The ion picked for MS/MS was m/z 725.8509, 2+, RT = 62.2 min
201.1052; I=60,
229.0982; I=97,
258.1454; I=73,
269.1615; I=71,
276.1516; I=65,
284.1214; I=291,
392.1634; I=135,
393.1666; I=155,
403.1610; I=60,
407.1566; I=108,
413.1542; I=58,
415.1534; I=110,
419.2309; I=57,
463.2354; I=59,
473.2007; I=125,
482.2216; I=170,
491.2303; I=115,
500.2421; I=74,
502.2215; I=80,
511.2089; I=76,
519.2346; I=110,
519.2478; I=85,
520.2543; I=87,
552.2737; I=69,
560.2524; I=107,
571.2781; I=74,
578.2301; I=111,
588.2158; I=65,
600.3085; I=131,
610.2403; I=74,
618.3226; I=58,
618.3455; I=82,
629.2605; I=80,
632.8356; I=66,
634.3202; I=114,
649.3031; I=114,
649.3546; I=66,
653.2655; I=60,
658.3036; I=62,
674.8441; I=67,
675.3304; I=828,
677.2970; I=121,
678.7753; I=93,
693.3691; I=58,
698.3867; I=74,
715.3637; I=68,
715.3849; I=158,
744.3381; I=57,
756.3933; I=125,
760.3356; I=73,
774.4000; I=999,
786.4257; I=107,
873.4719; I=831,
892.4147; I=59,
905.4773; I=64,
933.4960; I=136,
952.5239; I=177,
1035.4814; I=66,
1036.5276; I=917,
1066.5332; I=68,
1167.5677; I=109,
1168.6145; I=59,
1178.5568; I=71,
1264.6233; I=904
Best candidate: DAPMYVVGVNEEK
Probability: 99%
Calculated monoisotopic mass: 1449.6810 Da
Precursor mass error: +4.3 ppm
Bond coverage: 8 of 12
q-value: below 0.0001
Species: Schizosaccharomyces pombe
Measured neutral mass: 1449.687 Da
Fragment annotation: 201.1052 (internal-PM-CO) | 229.0982 (internal-PM) | 258.1454 (y2-H2O) | 276.1516 (y2) | 284.1214 (b3) | 392.1634 (internal-PMY) | 419.2309 (internal-YVVG) | 491.2303 (internal-PMYV) | 502.2215 (y4-NH3) | 519.2346 (y4) | 578.2301 (b5) | 600.3085 (y5-H2O) | 649.3031 (a6) | 658.3036 (y6-NH3) | 675.3304 (y6) | 677.2970 (b6) | 756.3933 (y7-H2O) | 774.4000 (y7) | 873.4719 (y8) | 1036.5276 (y9) | 1167.5677 (y10) | 1264.6233 (y11)

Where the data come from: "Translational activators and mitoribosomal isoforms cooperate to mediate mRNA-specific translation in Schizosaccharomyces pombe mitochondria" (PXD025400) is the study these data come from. Source species: Schizosaccharomyces pombe 927. Sample details: material: mitochondria; extract: anti-cMyc immunoprecipitate. Proteolysis: trypsin. Acquisition was done on timsTOF Pro.